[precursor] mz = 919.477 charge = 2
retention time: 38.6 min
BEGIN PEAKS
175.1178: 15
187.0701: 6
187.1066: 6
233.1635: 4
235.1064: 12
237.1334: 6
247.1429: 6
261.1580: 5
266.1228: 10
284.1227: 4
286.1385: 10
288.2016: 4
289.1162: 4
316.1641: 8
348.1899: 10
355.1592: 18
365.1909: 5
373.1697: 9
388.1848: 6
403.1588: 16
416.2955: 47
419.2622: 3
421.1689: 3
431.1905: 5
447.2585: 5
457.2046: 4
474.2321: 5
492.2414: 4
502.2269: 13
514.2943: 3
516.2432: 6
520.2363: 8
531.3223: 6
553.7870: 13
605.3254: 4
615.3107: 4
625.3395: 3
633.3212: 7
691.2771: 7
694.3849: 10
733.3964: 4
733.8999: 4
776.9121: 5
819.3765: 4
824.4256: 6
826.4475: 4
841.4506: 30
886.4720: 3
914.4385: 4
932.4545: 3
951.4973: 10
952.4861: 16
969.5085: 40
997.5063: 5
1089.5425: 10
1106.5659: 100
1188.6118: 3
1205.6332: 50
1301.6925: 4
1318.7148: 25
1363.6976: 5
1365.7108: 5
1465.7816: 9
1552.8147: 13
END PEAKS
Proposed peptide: ADVSFLVHQFYDKIR [secure]
Calculated mass: 1836.9523 Da
Intensity explained: 85%
Organism: Flavobacterium johnsoniae
Measured neutral mass: 1836.939 Da
Ions assigned:
175.1178  y1
187.0701  b2
187.1066  VS internal
233.1635  FL-CO internal
235.1064  SF internal
237.1334  VH internal
261.1580  FL internal
266.1228  HQ internal
286.1385  b3
288.2016  y2
348.1899  SFL internal
355.1592  b4-H2O
365.1909  VHQ internal
373.1697  b4
416.2955  y3
447.2585  VSFL internal
492.2414  a5
502.2269  b5-H2O
514.2943  y4-NH3
520.2363  b5
531.3223  y4
553.7870  y8 2+
605.3254  a6
615.3107  b6-H2O
633.3212  b6
694.3849  y5
733.3964  y11 2+
733.8999  y11 2+ isotope
776.9121  y12 2+
824.4256  y6-NH3
826.4475  y13 2+
841.4506  y6
951.4973  y7-H2O
952.4861  y7-NH3
969.5085  y7
997.5063  b9
1089.5425  y8-NH3
1106.5659  y8
1188.6118  y9-NH3
1205.6332  y9
1301.6925  y10-NH3
1318.7148  y10
1465.7816  y11
1552.8147  y12

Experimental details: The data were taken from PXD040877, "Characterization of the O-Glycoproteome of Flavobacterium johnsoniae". Taxonomy: Flavobacterium johnsoniae UW101. Sample conditions: strain: UW101; material: soluble fraction; extract: SDS-PAGE gel bands, trypsin digest. Protease for the digest: trypsin. The mass spectrometer was Orbitrap Fusion Lumos.